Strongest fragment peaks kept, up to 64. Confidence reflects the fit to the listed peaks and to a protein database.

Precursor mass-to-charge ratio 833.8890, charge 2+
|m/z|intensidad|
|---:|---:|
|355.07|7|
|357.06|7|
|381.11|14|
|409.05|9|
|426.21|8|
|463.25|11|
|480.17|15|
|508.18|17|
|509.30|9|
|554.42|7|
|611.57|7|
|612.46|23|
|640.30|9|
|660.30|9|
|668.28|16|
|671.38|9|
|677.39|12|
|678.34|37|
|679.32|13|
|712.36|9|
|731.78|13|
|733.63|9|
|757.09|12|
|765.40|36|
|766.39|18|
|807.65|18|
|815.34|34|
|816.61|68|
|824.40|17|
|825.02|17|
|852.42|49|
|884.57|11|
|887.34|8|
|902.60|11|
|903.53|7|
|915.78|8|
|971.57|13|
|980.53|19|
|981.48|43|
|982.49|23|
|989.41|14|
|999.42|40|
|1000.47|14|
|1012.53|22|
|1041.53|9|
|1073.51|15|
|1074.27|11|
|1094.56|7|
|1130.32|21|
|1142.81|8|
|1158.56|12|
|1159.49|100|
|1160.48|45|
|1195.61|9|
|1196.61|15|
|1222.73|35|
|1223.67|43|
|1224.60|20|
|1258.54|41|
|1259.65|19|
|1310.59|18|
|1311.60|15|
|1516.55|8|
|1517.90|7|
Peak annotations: y6 = 678.34 | y7 +S = 765.40 | y8 +S = 852.42 | y9 +F = 999.42 | y10 +C(cam) = 1159.49 | y11 +V = 1258.54 | y13(2+) +GF = 731.78 | b4 = 409.05 | b5 +V = 508.18 | b6 +C(cam) = 668.28 | b7 +F = 815.34 | b9 +SS = 989.41 | b14 = 1516.55 | y6-H2O = 660.30 | a4 = 381.11 | a5 = 480.17 | a6 = 640.30 | precursor-H2O(2+) = 825.02 | y6 isotope = 679.32 | y7 isotope = 766.39 | y9 isotope = 1000.47 | y10 isotope = 1160.48 | y11 isotope = 1259.65
Leading candidate: GFGFVC(cam)FSSPEEATK(+4) [99%]
PTMs: carbamidomethylation on C6 and a SILAC label on K15
Elemental formula: C75H103[2H]4N17O24S
Calculated mass: 1665.7647 Da
Precursor error: -0.7 ppm
Share of listed intensity explained: 48%
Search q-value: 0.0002
Neutral mass: 1665.763 Da

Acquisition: Source organism: Homo sapiens. The sample: strain: Flp-In T-REx 293; material: cells; time: 3 h induction. Digestion: trypsin. Data acquired on LTQ Orbitrap Elite. Expect fragment mass errors of up to 0.5 m/z.